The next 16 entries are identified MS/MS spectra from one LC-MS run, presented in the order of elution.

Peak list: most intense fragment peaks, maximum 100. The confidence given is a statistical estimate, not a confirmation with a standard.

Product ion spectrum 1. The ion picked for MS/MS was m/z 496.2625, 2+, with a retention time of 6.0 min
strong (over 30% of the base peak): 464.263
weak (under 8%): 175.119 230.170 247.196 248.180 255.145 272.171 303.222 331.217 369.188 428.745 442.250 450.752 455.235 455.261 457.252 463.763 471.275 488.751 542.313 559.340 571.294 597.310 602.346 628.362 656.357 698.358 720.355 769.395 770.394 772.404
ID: [TMT6plex]-TGM[Oxidation]ANPR
How sure: strong, 90%
Next best: none found
Bond coverage: 4 of 6; Taxon: Chaetomium thermophilum
Peak labels: y1 175.119, y2 272.171, y4 457.252, b1 331.217, b5 720.355, y2-NH3 255.145, y3-NH3 369.188, y6-CH4SO 597.310, b3-CH4SO 471.275, b4-CH4SO 542.313, b5-CH4SO 656.357, a1 303.222, p-CH4SO++ 464.263, intact tag 230.170

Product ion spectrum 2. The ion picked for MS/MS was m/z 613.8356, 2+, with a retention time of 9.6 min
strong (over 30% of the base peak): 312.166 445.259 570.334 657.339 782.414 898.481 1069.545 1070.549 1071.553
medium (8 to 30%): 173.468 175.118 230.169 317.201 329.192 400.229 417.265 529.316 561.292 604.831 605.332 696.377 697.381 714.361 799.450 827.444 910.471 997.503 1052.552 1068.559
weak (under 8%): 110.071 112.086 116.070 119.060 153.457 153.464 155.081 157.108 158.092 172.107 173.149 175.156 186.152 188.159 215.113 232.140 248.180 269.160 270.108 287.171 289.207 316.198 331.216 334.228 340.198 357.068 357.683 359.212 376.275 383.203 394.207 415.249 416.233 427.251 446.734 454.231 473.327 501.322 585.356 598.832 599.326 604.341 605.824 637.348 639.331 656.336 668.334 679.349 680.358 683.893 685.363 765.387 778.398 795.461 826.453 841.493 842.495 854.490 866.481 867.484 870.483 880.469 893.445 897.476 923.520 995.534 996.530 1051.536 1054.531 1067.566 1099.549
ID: [TMT6plex]-SQPDGIAPGR
How sure: very strong, 99%
Next best: none found
Bond coverage: 9 of 9; Taxon: Chaetomium thermophilum
Peak labels: y1 175.118, y2 232.140, y3 329.192, y4 400.229, y6 570.334, y7 685.363, y8 782.414, y9 910.471, b1 317.201, b2 445.259, b4 657.339, b5 714.361, b6 827.444, b7 898.481, b8 995.534, b9 1052.552, y1-H2O 157.108, y1-NH3 158.092, y2-NH3 215.113, y3-NH3 312.166, y4-NH3 383.203, y7-NH3 668.334, y8-NH3 765.387, y9-NH3 893.445, y9-H2O++ 446.734, b2-H2O 427.251, b4-H2O 639.331, b7-H2O 880.469, a1 289.207, a2 417.265, a6 799.450, a7 870.483, p-H2O++ 604.831, int PG 155.081, int PDG 270.108, int PDGIA 454.231, imm(R-NH3) 112.086, intact tag 230.169, p-H2O++ isotope 605.332
Probably co-isolated: [TMT6plex]-EGIPPAQQR, charge 2, m/z 612.85; its peaks: b2 416.233, b3 529.316, y5 599.326, y6 696.377, y8 866.481

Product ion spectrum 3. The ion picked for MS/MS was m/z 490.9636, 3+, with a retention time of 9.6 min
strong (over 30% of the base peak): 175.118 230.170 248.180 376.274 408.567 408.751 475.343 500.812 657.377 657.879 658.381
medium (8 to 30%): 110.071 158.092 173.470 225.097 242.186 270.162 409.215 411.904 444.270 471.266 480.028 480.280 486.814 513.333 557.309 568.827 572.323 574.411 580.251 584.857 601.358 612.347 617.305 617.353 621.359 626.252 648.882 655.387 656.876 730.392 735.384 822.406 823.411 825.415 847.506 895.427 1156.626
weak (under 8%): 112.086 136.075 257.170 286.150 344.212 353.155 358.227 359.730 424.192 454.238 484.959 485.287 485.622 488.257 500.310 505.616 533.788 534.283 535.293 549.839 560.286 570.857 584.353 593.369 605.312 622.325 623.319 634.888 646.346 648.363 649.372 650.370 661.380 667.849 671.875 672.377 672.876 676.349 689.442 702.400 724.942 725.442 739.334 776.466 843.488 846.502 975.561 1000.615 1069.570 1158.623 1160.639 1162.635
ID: [TMT6plex]-NK[TMT6plex]DALPAQR
How sure: very strong, 99%
Next best: none found
Bond coverage: 6 of 8; Taxon: Chaetomium thermophilum
Peak labels: y1 175.118, y4 471.266, y5 584.353, y6 655.387, b1 344.212, b3++ 408.751, b4++ 444.270, b5 1000.615, b5++ 500.812, b7++ 584.857, b8++ 648.882, y1-NH3 158.092, y2-NH3 286.150, y4-NH3 454.238, p-H2O+++ 484.959, p-NH3+++ 485.287, imm(R-NH3) 112.086, intact tag 230.170, p-NH3+++ isotope 485.622

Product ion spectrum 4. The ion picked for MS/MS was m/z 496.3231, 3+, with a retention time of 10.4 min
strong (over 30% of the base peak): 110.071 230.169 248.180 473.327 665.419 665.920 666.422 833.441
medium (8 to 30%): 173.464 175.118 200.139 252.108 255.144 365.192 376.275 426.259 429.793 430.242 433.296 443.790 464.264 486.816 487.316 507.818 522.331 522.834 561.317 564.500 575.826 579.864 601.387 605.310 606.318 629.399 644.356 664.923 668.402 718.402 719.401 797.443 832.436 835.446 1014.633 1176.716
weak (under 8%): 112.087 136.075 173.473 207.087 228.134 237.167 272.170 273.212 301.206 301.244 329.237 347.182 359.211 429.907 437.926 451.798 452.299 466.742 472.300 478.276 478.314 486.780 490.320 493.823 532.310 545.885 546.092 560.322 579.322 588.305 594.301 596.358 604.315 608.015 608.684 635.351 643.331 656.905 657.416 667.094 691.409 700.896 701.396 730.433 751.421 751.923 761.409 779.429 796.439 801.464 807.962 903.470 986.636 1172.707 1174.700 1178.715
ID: [TMT6plex]-VK[TMT6plex]AEGAPK[TMT6plex]
How sure: strong, 90%
Next best: none found
Bond coverage: 7 of 7; Taxon: Chaetomium thermophilum
Peak labels: y1 376.275, y2 473.327, y2++ 237.167, y4 601.387, y5 730.433, y6 801.464, y7++ 579.864, b1 329.237, b4++ 443.790, b5++ 472.300, b6 1014.633, b6++ 507.818, a1 301.244, a6 986.636, p-H2O+++ 490.320, intact tag 230.169

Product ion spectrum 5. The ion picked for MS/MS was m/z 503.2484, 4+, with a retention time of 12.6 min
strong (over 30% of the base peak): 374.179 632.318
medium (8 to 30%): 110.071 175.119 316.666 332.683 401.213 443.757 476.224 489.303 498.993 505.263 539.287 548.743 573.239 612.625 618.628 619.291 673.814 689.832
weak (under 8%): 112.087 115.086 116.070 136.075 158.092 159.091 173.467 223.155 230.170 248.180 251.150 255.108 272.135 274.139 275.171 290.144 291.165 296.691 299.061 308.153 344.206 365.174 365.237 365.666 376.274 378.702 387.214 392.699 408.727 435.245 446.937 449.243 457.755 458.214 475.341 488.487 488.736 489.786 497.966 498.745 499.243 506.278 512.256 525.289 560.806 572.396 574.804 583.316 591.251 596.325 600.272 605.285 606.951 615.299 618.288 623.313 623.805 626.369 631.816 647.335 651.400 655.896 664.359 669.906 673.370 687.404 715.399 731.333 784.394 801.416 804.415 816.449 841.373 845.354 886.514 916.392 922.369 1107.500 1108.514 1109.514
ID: [TMT6plex]-YRDHIYADDRWDR
How sure: very strong, 99%
Next best: none found
Bond coverage: 11 of 12; Taxon: Chaetomium thermophilum
Peak labels: y1 175.119, y2 290.144, y3 476.224, y4 632.318, y4++ 316.666, y5++ 374.179, y8++ 548.743, y9++ 605.285, y10++ 673.814, y11++ 731.333, b2++ 275.171, b3 664.359, b3++ 332.683, b4 801.416, b4++ 401.213, b5++ 457.755, b6++ 539.287, b7++ 574.804, b9++ 689.832, b10+++ 512.256, b12+++ 612.625, y1-NH3 158.092, y2-H2O 272.135, y3-H2O 458.214, y4-NH3 615.299, y4-NH3++ 308.153, y5-H2O++ 365.174, y5-NH3++ 365.666, y6-NH3 845.354, y7-NH3 916.392, b3-NH3 647.335, b4-NH3 784.394, b4-NH3++ 392.699, b5-NH3++ 449.243, b8-H2O++ 623.313, b8-NH3++ 623.805, a1 365.237, p-H2O++++ 498.745, p-NH3++++ 498.993, int HI-CO 223.155, int HI 251.150, int DDRW 573.239, imm(H) 110.071, imm(R-NH3) 112.087, imm(Y) 136.075, imm(W) 159.091, intact tag 230.170, p-NH3++++ isotope 499.243

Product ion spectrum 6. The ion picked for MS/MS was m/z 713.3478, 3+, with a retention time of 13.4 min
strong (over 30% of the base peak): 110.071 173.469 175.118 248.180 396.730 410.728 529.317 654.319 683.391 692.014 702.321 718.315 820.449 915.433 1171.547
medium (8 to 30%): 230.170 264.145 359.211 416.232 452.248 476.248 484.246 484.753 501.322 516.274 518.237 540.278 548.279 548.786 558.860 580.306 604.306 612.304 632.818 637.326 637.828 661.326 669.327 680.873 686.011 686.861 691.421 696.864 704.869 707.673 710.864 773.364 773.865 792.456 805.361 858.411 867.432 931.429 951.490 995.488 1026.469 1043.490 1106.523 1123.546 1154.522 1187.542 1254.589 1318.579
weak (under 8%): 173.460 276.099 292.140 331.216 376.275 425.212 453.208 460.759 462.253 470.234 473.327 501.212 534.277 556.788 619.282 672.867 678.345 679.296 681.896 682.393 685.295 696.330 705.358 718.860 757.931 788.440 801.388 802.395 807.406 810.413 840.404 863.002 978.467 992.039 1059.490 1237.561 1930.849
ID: [TMT6plex]-EGIPGHM[Oxidation]QQGGVPSPMDR
How sure: very strong, 99%
Next best: none found
Bond coverage: 13 of 17; Taxon: Chaetomium thermophilum
Peak labels: y1 175.118, y4 518.237, y6 702.321, y7 801.388, y8 858.411, y9 915.433, y10 1043.490, y11 1171.547, y12 1318.579, y15++ 805.361, b1 359.211, b2 416.232, b3 529.317, b5 683.391, b6 820.449, b6++ 410.728, b7++ 484.246, b8++ 548.279, b9++ 612.304, b11++ 669.327, b12++ 718.860, y4-NH3 501.212, y6-NH3 685.295, y8-H2O 840.404, y10-NH3 1026.469, y11-NH3 1154.522, y12-CH4SO 1254.589, y15-CH4SO++ 773.364, b14-NH3++ 802.395, a1 331.216, a3 501.322, a6 792.456, p-CH4SO+++ 692.014, p-NH3+++ 707.673, int M[Oxidation]Q 276.099, int PGH 292.140, imm(H) 110.071, intact tag 230.170, b8++ isotope 548.786, y15-CH4SO++ isotope 773.865

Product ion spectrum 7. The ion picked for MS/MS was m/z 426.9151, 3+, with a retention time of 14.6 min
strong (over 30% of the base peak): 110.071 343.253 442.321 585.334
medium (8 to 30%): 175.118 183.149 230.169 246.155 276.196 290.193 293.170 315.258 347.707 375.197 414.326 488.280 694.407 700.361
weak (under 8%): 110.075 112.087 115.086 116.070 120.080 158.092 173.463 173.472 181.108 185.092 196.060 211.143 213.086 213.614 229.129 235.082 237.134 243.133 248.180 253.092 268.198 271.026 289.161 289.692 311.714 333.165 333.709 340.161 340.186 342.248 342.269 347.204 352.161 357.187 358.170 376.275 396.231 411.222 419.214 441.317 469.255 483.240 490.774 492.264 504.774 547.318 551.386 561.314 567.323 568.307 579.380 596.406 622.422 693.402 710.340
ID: [TMT6plex]-LVHDPIEAR
How sure: very strong, 99%
Next best: none found
Bond coverage: 8 of 8; Taxon: Chaetomium thermophilum
Peak labels: y1 175.118, y2 246.155, y3 375.197, y4 488.280, y5 585.334, y5++ 293.170, y6 700.361, y7++ 419.214, b1 343.253, b2 442.321, b3 579.380, b3++ 290.193, b4 694.407, b4++ 347.707, b5++ 396.231, y1-NH3 158.092, y2-NH3 229.129, y3-H2O 357.187, y3-NH3 358.170, y5-H2O 567.323, y5-NH3 568.307, a1 315.258, a2 414.326, a3 551.386, int PI-CO 183.149, int DP-CO 185.092, int PI 211.143, int DP 213.086, int VH 237.134, int IE 243.133, int HD 253.092, int PIE 340.186, int VHD 352.161, int PIEA 411.222, imm(H) 110.071, imm(R-NH3) 112.087, intact tag 230.169

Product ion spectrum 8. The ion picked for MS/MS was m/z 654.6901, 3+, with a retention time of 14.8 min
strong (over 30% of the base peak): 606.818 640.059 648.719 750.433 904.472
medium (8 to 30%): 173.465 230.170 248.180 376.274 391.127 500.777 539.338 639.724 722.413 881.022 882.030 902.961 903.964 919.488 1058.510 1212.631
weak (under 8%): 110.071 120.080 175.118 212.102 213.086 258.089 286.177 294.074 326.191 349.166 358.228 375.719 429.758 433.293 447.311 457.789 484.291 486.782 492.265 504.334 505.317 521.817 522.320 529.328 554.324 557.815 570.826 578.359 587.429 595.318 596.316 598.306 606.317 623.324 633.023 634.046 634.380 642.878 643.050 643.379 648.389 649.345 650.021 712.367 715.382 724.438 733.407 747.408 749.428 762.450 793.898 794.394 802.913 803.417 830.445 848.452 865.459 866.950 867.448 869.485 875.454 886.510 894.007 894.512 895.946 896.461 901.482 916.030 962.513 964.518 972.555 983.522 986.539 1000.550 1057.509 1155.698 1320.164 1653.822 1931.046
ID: [TMT6plex]-QGRPAFNPDPNYK[TMT6plex]
How sure: very strong, 99%
Next best: none found
Bond coverage: 8 of 12; Taxon: Chaetomium thermophilum
Peak labels: y1 376.274, y2 539.338, y4 750.433, y4++ 375.719, y5 865.459, y6 962.513, b1 358.228, b3++ 286.177, b6 886.510, b7 1000.550, b7++ 500.777, b9 1212.631, b9++ 606.818, b11++ 712.367, b12++ 793.898, y4-NH3 733.407, b3-NH3 554.324, b4-NH3++ 326.191, b5-NH3 722.413, b6-NH3 869.485, b7-NH3 983.522, b7-NH3++ 492.265, b9-NH3++ 598.306, a7 972.555, imm(F) 120.080, intact tag 230.170, b12++ isotope 794.394

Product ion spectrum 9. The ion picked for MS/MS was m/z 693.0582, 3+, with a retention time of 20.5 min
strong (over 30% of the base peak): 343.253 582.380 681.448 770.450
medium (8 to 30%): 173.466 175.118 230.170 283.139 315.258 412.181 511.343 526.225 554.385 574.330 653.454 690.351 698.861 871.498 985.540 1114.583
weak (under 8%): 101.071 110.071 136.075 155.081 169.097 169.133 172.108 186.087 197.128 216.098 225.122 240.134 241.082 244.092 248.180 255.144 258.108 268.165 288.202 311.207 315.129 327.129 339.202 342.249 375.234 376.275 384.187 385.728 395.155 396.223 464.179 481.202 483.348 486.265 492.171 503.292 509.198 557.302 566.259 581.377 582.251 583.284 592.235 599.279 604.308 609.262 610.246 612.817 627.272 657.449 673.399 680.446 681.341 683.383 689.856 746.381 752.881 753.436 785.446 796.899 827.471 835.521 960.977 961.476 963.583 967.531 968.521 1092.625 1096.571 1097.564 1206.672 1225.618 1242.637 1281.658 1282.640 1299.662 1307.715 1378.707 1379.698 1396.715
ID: [TMT6plex]-IPAAVPGQENTPVAQSIR
How sure: very strong, 99%
Next best: none found
Bond coverage: 16 of 17; Taxon: Chaetomium thermophilum
Peak labels: y1 175.118, y2 288.202, y3 375.234, y4 503.292, y5 574.330, y6 673.399, y7 770.450, y7++ 385.728, y8 871.498, y9 985.540, y10 1114.583, y11 1242.637, y12 1299.662, y13 1396.715, y13++ 698.861, b1 343.253, b3 511.343, b4 582.380, b5 681.448, b7 835.521, b8 963.583, b9 1092.625, b10 1206.672, b11 1307.715, y4-NH3 486.265, y5-NH3 557.302, y9-H2O 967.531, y9-NH3 968.521, y10-H2O 1096.571, y10-NH3 1097.564, y11-NH3 1225.618, y11-H2O++ 612.817, y12-H2O 1281.658, y12-NH3 1282.640, y13-H2O 1378.707, y13-NH3 1379.698, y13-H2O++ 689.856, y13-NH3++ 690.351, a1 315.258, a3 483.348, a4 554.385, a5 653.454, int PG 155.081, int PA 169.097, int VP-CO 169.133, int GQ 186.087, int VP 197.128, int NT 216.098, int PAA 240.134, int EN 244.092, int QE 258.108, int AVP 268.165, int PGQ 283.139, int GQE 315.129, int PAAV 339.202, int PVAQ 396.223, int PGQE 412.181, int PGQEN 526.225, int PGQENT 627.272, imm(Q) 101.071, intact tag 230.170

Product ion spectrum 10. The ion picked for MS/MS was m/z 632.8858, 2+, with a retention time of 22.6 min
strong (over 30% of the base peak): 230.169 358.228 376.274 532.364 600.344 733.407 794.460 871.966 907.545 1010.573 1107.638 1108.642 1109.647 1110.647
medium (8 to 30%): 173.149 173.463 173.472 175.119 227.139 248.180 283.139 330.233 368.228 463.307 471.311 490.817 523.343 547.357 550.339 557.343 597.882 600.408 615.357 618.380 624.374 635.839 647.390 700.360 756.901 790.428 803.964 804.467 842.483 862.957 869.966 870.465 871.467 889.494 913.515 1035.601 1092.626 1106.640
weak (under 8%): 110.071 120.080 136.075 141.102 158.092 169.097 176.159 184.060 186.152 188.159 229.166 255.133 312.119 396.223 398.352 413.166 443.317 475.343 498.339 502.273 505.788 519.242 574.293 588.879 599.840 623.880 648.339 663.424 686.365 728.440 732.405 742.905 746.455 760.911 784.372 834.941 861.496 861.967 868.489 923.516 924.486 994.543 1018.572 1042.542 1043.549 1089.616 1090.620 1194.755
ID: [TMT6plex]-QLFDGVK[TMT6plex]
How sure: very strong, 99%
Next best: none found
Bond coverage: 6 of 6; Taxon: Chaetomium thermophilum
Peak labels: y1 376.274, y2 475.343, y3 532.364, y4 647.390, y5 794.460, y6 907.545, b1 358.228, b2 471.311, b3 618.380, b4 733.407, b5 790.428, b6 889.494, a1 330.233, a2 443.317, a6 861.496, p-H2O++ 623.880, p-NH3++ 624.374, imm(F) 120.080, intact tag 230.169

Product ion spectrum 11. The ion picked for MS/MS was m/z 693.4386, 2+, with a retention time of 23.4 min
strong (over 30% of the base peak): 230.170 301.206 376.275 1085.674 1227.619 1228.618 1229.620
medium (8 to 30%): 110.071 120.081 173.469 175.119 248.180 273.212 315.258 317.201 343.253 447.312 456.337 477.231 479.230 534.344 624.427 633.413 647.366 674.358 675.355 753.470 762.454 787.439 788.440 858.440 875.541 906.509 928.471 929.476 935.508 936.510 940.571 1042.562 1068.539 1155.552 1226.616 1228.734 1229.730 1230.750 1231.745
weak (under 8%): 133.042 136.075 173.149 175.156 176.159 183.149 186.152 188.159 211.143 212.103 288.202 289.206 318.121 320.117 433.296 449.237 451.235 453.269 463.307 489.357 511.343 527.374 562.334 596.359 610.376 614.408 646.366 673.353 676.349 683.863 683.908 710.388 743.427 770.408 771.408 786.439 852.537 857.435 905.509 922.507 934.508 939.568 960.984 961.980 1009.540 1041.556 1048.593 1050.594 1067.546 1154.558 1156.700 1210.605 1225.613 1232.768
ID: [TMT6plex]-APLLEVSAK[TMT6plex]
How sure: very strong, 99%
Next best: none found
Bond coverage: 7 of 8; Taxon: Chaetomium thermophilum
Peak labels: y1 376.275, y2 447.312, y3 534.344, y4 633.413, y5 762.454, y6 875.541, y8 1085.674, b1 301.206, b3 511.343, b4 624.427, b5 753.470, b6 852.537, b7 939.568, a1 273.212, int PLLE 453.269, intact tag 230.170

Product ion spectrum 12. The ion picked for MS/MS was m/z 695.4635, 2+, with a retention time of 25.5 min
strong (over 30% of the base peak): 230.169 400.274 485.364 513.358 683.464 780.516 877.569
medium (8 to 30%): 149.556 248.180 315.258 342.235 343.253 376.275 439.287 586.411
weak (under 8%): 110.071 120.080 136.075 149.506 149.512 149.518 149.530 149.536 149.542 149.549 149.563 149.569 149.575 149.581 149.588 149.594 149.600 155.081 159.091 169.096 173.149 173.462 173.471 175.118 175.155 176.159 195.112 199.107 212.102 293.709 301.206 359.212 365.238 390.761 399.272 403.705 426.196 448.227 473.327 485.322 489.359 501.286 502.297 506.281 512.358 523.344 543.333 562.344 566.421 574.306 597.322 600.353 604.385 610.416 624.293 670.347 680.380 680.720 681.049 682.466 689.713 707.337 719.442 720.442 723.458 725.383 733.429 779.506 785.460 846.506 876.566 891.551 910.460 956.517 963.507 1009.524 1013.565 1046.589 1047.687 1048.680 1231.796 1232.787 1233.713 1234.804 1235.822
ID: [TMT6plex]-LGLPPPPLK[TMT6plex]
How sure: very strong, 99%
Next best: none found
Bond coverage: 8 of 8; Taxon: Chaetomium thermophilum
Peak labels: y1 376.275, y2 489.359, y3 586.411, y4 683.464, y4++ 342.235, y5 780.516, y5++ 390.761, y6 877.569, y6++ 439.287, b1 343.253, b2 400.274, b3 513.358, b4 610.416, a1 315.258, a3 485.364, int PP 195.112, int PPPPL 502.297, intact tag 230.169

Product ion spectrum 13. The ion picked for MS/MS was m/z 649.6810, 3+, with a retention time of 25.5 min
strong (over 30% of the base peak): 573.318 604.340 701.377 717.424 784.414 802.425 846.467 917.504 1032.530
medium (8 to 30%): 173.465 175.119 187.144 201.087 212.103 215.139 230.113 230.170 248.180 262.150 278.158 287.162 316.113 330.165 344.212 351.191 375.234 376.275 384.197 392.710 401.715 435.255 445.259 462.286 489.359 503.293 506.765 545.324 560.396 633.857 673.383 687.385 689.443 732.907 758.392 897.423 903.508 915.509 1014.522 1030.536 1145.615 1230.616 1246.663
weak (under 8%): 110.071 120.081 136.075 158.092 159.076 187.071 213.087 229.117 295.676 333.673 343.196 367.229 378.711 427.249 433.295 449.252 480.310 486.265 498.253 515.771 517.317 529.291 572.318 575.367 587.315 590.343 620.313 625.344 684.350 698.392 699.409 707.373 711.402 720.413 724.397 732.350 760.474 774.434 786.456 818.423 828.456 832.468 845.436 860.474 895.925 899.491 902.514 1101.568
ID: [TMT6plex]-NTQQTLDAELTQISR
How sure: very strong, 99%
Next best: none found
Bond coverage: 14 of 14; Taxon: Chaetomium thermophilum
Peak labels: y1 175.119, y2 262.150, y3 375.234, y4 503.293, y5 604.340, y6 717.424, y7 846.467, y8 917.504, y9 1032.530, y10 1145.615, y11 1246.663, b1 344.212, b2 445.259, b3 573.318, b4 701.377, b5 802.425, b6 915.509, b7 1030.536, b8 1101.568, b9 1230.616, y1-NH3 158.092, y4-NH3 486.265, y5-NH3 587.315, y6-H2O 699.409, y7-H2O 828.456, y8-H2O 899.491, y9-H2O 1014.522, b2-H2O 427.249, b4-NH3 684.350, b5-H2O 784.414, a3 545.324, a4 673.383, a5 774.434, int DA-CO 159.076, int DA 187.071, int TL-CO 187.144, int AE 201.087, int TQ-H2O 212.103, int TL 215.139, int LD 229.117, int TQ 230.113, int DAE 316.113, int TLD 330.165, int QTL 343.196, intact tag 230.170

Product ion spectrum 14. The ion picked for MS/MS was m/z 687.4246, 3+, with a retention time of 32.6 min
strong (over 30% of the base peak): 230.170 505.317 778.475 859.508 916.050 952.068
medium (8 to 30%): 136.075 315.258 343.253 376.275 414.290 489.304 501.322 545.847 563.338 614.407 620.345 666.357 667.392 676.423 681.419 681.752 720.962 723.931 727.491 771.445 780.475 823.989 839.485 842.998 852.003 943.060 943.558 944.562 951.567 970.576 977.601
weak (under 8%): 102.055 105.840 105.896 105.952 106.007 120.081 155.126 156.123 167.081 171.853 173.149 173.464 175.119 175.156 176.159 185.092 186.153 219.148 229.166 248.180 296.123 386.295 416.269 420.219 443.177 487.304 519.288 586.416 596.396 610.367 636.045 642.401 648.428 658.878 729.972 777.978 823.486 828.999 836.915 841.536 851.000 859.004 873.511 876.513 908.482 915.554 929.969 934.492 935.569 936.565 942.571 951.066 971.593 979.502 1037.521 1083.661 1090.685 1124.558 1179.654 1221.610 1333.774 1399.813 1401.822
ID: [TMT6plex]-LASLLNELK[TMT6plex]DEK[TMT6plex]
How sure: very strong, 99%
Next best: none found
Bond coverage: 11 of 11; Taxon: Chaetomium thermophilum
Peak labels: y1 376.275, y2 505.317, y3 620.345, y4 977.601, y4++ 489.304, y5 1090.685, y5++ 545.847, y6++ 610.367, y7 1333.774, y7++ 667.392, y8++ 723.931, y9++ 780.475, y10++ 823.989, y11++ 859.508, b1 343.253, b2 414.290, b3 501.322, b4 614.407, b5 727.491, b6 841.536, b7 970.576, b8 1083.661, b9++ 720.962, b10++ 778.475, b11++ 842.998, y2-H2O 487.304, y7-NH3++ 658.878, y11-NH3++ 851.000, b4-H2O 596.396, a1 315.258, a2 386.295, a4 586.416, p-H2O+++ 681.419, p-NH3+++ 681.752, imm(E) 102.055, intact tag 230.170

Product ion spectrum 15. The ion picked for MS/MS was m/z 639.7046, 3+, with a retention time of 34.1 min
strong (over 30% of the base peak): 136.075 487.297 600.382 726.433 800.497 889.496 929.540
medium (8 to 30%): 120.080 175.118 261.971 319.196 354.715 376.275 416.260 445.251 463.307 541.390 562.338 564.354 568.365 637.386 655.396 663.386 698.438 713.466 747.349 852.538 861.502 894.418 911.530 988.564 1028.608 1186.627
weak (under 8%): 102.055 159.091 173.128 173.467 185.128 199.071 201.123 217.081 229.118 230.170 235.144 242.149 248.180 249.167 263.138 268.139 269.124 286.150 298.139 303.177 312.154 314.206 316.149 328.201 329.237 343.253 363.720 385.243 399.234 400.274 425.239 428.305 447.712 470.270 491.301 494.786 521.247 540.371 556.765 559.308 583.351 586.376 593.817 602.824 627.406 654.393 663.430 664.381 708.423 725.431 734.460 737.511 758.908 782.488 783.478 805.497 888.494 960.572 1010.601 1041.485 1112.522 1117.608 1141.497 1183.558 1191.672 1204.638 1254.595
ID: [TMT6plex]-LGPASAYVESLIAIQR
How sure: very strong, 99%
Next best: none found
Bond coverage: 14 of 15; Taxon: Chaetomium thermophilum
Peak labels: y1 175.118, y2 303.177, y3 416.260, y4 487.297, y5 600.382, y6 713.466, y7 800.497, y8 929.540, y9 1028.608, y10 1191.672, b1 343.253, b2 400.274, b4 568.365, b5 655.396, b6 726.433, b7 889.496, b8 988.564, b9 1117.608, b10 1204.638, y2-NH3 286.150, y3-NH3 399.234, y4-NH3 470.270, y5-NH3 583.351, y7-H2O 782.488, y7-NH3 783.478, y8-H2O 911.530, y9-H2O 1010.601, b5-H2O 637.386, b6-H2O 708.423, b10-H2O 1186.627, a4 540.371, a6 698.438, a7 861.502, a8 960.572, int SL-CO 173.128, int IA 185.128, int ES-H2O 199.071, int SL 201.123, int ES 217.081, int VE 229.118, int YV-CO 235.144, int IQ 242.149, int YV 263.138, int VES-H2O 298.139, int SLI 314.206, int VES 316.149, int SLIA 385.243, imm(E) 102.055, imm(Y) 136.075, intact tag 230.170
Probably co-isolated: [TMT6plex]-SDWEFFAAAVTSK[TMT6plex], charge 3, m/z 639.68; its peaks: y1 376.275, y2 463.307, y3 564.354, y5 734.460, b4 747.349, y6 805.497, b5 894.418, b6 1041.485, b7 1112.522, b8 1183.558, b9 1254.595

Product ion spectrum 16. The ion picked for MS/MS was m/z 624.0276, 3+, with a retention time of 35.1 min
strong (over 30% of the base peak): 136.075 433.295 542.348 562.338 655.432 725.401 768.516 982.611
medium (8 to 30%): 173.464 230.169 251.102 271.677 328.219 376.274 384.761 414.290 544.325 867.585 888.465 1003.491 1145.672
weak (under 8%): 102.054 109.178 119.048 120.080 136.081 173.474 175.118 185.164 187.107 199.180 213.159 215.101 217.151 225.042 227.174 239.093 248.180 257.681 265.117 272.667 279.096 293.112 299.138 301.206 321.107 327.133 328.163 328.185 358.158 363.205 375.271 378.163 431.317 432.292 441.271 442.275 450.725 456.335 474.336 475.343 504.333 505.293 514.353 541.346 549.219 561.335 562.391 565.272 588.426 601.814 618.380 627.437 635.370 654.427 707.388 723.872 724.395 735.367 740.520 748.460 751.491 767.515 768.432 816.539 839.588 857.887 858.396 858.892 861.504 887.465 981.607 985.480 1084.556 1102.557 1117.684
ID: [TMT6plex]-ALQLLVDYYEGK[TMT6plex]
How sure: very strong, 99%
Next best: none found
Bond coverage: 11 of 11; Taxon: Chaetomium thermophilum
Peak labels: y1 376.274, y2 433.295, y2++ 217.151, y3 562.338, y4 725.401, y4++ 363.205, y5 888.465, y6 1003.491, y7 1102.557, b1 301.206, b2 414.290, b3 542.348, b4 655.432, b5 768.516, b6 867.585, b7 982.611, b8 1145.672, y3-H2O 544.325, y3-H2O++ 272.667, y4-H2O 707.388, y6-H2O 985.480, y7-H2O 1084.556, b5-NH3 751.491, a3 514.353, a4 627.437, a5 740.520, a6 839.588, a8 1117.684, int LV-CO 185.164, int VD-CO 187.107, int LL-CO 199.180, int LV 213.159, int VD 215.101, int LL 227.174, int DY-CO 251.102, int YE-CO 265.117, int DY 279.096, int YE 293.112, int YY-CO 299.138, int YY 327.133, int LVD 328.185, int VDY 378.163, int LLVD 441.271, imm(E) 102.054, imm(Y) 136.075, intact tag 230.169

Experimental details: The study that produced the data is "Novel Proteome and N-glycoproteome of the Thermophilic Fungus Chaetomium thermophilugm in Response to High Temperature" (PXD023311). The sample material stems from Thermochaetoides thermophila. Proteins were subjected to digestion with trypsin. The mass spectrometer used was Q Exactive Plus, with HCD as the fragmentation method.